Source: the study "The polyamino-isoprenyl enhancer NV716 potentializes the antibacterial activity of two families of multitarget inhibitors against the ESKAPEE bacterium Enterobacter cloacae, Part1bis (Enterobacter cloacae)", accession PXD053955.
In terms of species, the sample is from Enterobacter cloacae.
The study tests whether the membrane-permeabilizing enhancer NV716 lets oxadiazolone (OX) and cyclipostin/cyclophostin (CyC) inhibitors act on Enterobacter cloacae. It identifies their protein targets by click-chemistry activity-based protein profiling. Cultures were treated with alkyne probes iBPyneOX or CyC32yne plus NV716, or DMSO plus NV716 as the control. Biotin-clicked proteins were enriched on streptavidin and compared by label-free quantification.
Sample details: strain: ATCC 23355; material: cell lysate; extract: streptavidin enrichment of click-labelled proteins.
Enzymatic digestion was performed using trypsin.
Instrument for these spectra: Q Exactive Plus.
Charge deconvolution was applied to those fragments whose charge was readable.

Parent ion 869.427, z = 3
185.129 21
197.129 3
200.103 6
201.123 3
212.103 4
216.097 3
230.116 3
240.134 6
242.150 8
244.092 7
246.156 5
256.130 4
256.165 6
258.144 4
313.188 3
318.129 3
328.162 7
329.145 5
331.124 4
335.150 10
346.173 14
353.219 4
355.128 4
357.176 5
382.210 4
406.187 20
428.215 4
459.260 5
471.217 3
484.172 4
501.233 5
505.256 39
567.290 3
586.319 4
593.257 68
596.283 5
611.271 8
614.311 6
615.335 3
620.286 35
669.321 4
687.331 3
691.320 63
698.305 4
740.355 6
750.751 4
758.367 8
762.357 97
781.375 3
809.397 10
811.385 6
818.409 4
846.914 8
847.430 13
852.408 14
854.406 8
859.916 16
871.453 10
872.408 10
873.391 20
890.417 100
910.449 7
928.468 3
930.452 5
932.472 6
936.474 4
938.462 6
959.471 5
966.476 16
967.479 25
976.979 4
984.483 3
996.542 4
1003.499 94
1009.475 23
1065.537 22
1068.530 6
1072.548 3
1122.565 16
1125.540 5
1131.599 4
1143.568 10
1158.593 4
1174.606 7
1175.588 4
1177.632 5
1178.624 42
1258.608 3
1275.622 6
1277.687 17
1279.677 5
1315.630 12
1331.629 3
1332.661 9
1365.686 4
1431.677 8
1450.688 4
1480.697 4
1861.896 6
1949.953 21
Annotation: nothing assigned
Best hit: no peptide assigned
Neutral mass: 2605.259 Da